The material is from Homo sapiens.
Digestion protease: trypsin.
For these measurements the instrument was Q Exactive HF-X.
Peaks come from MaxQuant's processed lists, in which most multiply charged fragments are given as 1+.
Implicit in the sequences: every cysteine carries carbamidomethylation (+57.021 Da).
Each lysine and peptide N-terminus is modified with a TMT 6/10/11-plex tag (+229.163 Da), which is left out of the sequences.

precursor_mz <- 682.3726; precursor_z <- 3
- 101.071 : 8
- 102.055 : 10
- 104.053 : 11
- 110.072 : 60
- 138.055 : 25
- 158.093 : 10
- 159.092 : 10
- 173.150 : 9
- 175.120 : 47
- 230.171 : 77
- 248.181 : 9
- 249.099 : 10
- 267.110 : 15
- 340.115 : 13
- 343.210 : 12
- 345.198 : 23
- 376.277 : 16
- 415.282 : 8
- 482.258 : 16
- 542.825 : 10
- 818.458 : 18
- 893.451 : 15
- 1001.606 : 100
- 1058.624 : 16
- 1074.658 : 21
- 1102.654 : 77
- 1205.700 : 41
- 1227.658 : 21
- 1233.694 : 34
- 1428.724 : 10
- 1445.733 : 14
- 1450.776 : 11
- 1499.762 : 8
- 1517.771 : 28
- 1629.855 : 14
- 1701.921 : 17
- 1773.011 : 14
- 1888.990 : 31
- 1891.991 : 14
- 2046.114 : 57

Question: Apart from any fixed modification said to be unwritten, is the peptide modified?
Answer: No, none to report.

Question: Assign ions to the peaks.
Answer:
104.053,M immonium
110.072,H immonium
158.093,y1-NH3
175.120,y1
230.171,cleaved tag
345.198,b1
482.258,b2
818.458,y8
1227.658,b6
1445.733,b8
1450.776,y11
1629.855,b10

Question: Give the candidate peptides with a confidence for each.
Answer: DHICKDMSALVAAR
Estimated confidence: 0.99